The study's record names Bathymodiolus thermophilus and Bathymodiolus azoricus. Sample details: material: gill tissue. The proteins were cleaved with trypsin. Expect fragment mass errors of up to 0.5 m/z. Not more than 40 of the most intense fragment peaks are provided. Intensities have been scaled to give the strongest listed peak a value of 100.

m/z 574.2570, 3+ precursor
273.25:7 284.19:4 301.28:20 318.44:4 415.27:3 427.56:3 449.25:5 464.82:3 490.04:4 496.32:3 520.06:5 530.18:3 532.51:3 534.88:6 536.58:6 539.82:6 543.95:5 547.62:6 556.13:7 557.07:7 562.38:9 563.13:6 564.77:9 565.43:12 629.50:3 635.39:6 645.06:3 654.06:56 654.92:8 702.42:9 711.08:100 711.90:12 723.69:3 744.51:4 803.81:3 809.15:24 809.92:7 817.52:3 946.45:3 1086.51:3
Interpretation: NWNPDDKSEWGSTGK
How sure: confident
Modifications: none
Precursor mass error: +0.2 ppm
Intensity explained: 53%
Backbone bonds with an ion: 4 of 14
Neutral mass: 1719.749 Da
Fragment assignments:
m/z 711.08: y(13)^2
m/z 654.06: y(12)^2
m/z 301.28: b(2)
m/z 273.25: a(2)
m/z 635.39: y(6)
m/z 449.25: y(5)
m/z 543.95: b(9)^2
m/z 284.19: b(2)-NH3
m/z 415.27: b(3)
m/z 1086.51: b(9)